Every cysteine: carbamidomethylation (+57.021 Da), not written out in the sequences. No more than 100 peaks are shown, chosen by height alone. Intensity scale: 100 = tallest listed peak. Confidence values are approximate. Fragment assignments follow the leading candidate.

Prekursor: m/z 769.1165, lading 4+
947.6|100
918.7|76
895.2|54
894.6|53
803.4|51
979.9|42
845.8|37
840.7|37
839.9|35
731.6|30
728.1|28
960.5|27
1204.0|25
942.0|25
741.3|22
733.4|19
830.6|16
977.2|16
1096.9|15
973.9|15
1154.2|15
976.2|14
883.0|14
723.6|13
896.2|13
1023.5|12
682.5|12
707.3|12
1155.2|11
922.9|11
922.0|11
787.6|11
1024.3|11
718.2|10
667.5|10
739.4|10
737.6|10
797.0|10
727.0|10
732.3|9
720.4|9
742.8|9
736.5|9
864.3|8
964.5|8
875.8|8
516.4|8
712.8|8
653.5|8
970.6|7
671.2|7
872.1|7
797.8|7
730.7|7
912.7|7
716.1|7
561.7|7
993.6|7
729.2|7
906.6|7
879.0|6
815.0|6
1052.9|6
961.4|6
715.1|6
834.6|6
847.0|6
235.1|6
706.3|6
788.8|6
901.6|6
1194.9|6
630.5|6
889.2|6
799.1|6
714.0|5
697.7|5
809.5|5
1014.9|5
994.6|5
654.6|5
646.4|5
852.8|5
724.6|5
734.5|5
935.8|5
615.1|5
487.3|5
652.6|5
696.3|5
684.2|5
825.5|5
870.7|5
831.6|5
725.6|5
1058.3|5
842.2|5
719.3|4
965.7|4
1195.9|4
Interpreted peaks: y4 516.4 | y7 +ANE 830.6 | y8 +Y 993.6 | y14++ 840.7 | y15++ +Y 922.0 | y16++ +D 979.9 | y18++ +FS 1096.9 | y18+++ 731.6 | y19++ +D 1154.2 | y20++ +V 1204.0 | y21+++ +Q 845.8 | y22+++ +F 894.6 | y24+++ +SA 947.6 | b2 +M[+15.9949]S 235.1 | b17++ 977.2 | b8-H2O 864.3 | b13-H2O++ 732.3 | a7 739.4 | y11++ or y17+++ 682.5 | b13++ or y6-H2O 741.3 | y7 isotope 831.6 | y8 isotope 994.6
Proposed peptide: M[+15.9949]SSAFQVDFSDYSKTLEKYANELLDR [99%]
Modified residues: oxidation on M1; Monoisotopic mass: 3072.4386 Da; Precursor mass error: -0.6 ppm; Explained intensity: 37%; Bonds covered: 13 of 25; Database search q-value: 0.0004; Protein's organism: Gallus gallus; Precursor neutral mass: 3072.437 Da; Residues whose order the peaks leave open: M1-S2, S3-A4, F9-S10, S13-E17, A20-E22, L23-R26

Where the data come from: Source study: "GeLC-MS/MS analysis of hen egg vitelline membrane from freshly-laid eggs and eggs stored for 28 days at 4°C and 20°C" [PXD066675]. Organism: Gallus gallus. Recorded for this sample: strain: Lohmann Tradition laying hens; material: egg vitelline membrane; time: 0 days (freshly laid); treatment: none (freshly laid). The proteins underwent trypsin digestion. Recorded on LTQ Orbitrap Velos. Expect fragment mass errors of up to 0.5 m/z.